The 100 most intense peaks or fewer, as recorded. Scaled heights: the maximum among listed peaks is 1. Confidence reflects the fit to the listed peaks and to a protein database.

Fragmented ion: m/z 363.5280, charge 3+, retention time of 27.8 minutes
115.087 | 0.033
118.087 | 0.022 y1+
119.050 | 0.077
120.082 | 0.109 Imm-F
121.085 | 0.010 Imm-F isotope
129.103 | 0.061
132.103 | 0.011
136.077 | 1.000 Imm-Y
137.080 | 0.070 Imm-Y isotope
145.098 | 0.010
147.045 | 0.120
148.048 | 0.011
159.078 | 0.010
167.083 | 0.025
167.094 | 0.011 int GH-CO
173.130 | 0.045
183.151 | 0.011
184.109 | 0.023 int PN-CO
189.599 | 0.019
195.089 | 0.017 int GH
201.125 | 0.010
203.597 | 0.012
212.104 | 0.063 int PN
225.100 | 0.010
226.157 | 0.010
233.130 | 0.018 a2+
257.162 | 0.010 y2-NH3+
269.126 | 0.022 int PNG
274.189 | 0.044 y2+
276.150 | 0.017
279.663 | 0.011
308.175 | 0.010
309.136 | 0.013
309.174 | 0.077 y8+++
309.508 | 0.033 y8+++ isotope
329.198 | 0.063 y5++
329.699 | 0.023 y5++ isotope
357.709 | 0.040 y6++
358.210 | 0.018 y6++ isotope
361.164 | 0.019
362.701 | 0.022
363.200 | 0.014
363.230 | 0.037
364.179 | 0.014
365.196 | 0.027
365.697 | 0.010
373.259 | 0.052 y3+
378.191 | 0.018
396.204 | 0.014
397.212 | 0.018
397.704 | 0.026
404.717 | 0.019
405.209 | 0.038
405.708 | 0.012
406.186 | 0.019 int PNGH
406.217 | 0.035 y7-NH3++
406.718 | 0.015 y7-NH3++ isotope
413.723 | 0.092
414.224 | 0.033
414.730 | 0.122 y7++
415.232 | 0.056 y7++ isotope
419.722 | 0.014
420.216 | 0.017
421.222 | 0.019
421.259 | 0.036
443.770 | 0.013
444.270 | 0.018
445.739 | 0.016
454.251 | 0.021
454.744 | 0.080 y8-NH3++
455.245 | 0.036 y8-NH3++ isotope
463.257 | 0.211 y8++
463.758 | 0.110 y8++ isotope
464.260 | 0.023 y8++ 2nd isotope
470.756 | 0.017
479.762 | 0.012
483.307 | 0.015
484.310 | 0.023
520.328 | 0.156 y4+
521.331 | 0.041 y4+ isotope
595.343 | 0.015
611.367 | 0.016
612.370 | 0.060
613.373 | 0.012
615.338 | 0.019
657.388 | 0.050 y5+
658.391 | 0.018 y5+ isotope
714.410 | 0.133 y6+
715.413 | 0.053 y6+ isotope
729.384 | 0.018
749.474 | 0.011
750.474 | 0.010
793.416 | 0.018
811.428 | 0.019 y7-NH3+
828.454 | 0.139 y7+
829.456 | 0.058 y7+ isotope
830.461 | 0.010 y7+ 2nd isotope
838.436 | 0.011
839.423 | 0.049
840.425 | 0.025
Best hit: YPNGHFVRV 99%
Modified residues: none
Calculated monoisotopic mass: 1087.5563 Da
Error: +5.4 ppm
Explained intensity: 69%
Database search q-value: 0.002
Observed mass: 1087.562 Da
Residues whose order the peaks leave open: none

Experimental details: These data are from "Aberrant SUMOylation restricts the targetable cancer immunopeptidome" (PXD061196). Sample source (organism): Homo sapiens. Sample details: strain: Karpas-1106P; material: cells (cell line); health: primary mediastinal large B-cell lymphoma; extract: HLA class-I bound peptides (W6/32 immunopurification). The peptides were measured without protease digestion. The instrument was Q Exactive, and the fragmentation method was HCD.